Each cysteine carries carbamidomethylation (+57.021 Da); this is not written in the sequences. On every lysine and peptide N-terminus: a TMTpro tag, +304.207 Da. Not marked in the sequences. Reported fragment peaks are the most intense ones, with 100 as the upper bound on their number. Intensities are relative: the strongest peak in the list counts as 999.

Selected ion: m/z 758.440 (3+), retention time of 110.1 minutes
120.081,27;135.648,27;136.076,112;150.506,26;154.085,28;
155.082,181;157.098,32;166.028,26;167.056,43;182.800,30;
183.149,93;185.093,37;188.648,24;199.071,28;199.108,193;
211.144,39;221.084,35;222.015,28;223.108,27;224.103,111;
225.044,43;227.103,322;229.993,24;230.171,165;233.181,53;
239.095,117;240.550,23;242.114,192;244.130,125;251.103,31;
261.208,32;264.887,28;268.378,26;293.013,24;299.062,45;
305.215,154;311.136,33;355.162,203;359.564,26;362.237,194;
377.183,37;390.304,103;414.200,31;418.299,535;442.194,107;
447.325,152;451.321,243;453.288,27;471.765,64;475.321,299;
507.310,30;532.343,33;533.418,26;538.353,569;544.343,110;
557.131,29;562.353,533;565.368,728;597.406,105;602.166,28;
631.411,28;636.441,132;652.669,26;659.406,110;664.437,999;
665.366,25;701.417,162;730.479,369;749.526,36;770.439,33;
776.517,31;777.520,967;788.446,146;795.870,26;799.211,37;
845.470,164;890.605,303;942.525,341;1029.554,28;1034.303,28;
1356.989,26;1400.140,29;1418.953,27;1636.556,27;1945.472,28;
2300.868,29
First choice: LFVLLPEQSPGSYSK
Reliability: confident, 99%
PTMs: only the fixed ones; Molecular formula: C94[13C]14H171N19[15N]4O29; Calculated monoisotopic mass: 2272.2964 Da; Intensity explained: 68%; Backbone bonds with an ion: 12 of 14; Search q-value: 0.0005; Source protein: Ubiquitin carboxyl-terminal hydrolase 47 (Usp47, A0A8I6A571); Location: 844-858; Protein's organism: Rattus norvegicus; Residues the ladder does not order: P6-Q8
Interpreted peaks: y1+ (451.321) | y2+ (538.353) | y3+ (701.417) | y4+ (788.446) | y5+ (845.470) | y6+ (942.525) | y6++ (471.765) | y7+ (1029.554) | b1+ (418.299) | b2+ (565.368) | b3+ (664.437) | b4+ (777.520) | b5+ (890.605) | y4-H2O+ (770.439) | a1+ (390.304) | a3+ (636.441) | a4+ (749.526) | internal PG (155.082) | internal SP-CO (157.098) | internal LP-CO (183.149) | internal SP (185.093) | internal PE-CO (199.108) | internal LP (211.144) | internal SY-CO (223.108) | internal SPG-H2O (224.103) | internal PE (227.103) | internal SPG (242.114) | internal SY (251.103) | internal PEQ (355.162) | internal PEQS (442.194) | imm(F) (120.081) | imm(Y) (136.076) | whole tag (305.215)

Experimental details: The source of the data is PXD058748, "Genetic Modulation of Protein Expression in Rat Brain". Species of origin: Rattus norvegicus. Experimental condition: material: whole brain. The digest was prepared with trypsin. For these measurements the instrument was Orbitrap Fusion and fragmentation was done by HCD.